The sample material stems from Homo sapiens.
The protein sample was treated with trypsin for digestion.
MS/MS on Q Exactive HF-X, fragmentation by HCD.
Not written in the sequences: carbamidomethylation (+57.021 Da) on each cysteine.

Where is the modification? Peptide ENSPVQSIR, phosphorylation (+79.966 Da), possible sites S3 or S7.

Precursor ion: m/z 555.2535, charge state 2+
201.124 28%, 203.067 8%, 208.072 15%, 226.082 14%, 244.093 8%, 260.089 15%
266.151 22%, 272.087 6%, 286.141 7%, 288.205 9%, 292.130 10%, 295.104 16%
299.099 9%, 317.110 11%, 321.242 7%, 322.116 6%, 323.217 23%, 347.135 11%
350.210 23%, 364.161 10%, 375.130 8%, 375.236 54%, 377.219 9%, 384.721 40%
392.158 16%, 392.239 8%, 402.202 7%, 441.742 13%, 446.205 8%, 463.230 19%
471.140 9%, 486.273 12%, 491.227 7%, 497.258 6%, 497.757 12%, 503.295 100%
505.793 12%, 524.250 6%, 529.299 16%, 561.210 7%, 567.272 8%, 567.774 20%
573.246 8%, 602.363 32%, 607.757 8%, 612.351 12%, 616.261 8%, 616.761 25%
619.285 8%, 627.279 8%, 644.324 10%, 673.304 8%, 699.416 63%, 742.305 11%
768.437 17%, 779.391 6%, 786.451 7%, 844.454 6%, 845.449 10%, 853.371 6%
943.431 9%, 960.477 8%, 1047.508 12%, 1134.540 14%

With the modification on S3 there is a fit to y3 at 375.236, y4 at 503.295 and y6 at 699.416; with it on S7 there is not. Site assignment: S3 (ENS[Phospho]PVQSIR).

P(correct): 0.99
Labelled peaks:
m/z 503.295: y4
m/z 699.416: y6
m/z 375.236: y3
m/z 384.721: y7-H3PO4^2+
m/z 602.363: y5
m/z 201.124: internal-SI
m/z 350.210: y6^2+
m/z 768.437: y7-H3PO4
m/z 226.082: b2-H2O
m/z 441.742: y8-H3PO4^2+
m/z 486.273: y4-NH3
m/z 288.205: y2
m/z 244.093: b2